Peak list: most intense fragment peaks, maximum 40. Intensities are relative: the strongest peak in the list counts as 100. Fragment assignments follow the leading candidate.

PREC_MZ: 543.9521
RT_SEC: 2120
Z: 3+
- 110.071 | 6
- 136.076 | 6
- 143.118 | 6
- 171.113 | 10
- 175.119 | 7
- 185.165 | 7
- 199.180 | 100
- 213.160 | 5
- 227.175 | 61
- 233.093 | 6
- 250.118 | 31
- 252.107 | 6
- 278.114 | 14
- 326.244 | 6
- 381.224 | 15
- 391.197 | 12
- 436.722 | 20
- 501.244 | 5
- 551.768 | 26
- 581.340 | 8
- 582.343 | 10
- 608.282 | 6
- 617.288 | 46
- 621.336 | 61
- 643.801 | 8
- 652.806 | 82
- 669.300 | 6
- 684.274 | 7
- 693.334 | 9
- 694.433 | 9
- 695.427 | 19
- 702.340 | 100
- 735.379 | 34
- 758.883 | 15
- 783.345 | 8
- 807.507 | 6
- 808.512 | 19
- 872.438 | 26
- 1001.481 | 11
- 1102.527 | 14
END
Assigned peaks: 175.119 = y1 +R; 621.336 = y5; 735.379 = y6 +N; 872.438 = y7 +H; 436.722 = y7 2+; 1001.481 = y8 +E; 501.244 = y8 2+; 1102.527 = y9 +T; 551.768 = y9 2+; 617.288 = y10 2+ +M; 652.806 = y11 2+ +A; 702.340 = y12 2+ +V; 758.883 = y13 2+ +L; 227.175 = b2 +LL; 326.244 = b3 +V; 608.282 = y10-H2O 2+; 643.801 = y11-H2O 2+; 693.334 = y12-H2O 2+; 199.180 = a2; 143.118 = VA-CO internal; 171.113 = VA internal; 185.165 = LV-CO internal; 213.160 = LV internal; 233.093 = MT internal; 252.107 = HN internal; 110.071 = imm H
Top hit: LLVAMTEHNPTFTR
P(correct): 0.99
Also possible: n/a
Mods: none | Molecular formula: C72H116N20O21S | Intensity explained: 80% | Observed mass: 1628.834 Da | Residues whose order the peaks leave open: P10-T13

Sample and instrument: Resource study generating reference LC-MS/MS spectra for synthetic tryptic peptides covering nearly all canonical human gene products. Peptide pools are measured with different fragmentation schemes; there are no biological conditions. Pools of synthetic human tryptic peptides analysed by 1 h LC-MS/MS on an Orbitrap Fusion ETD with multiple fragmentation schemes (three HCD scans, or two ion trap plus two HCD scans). Sample conditions: run type: standard. Acquired with HCD fragmentation. The peptides are synthetic standards.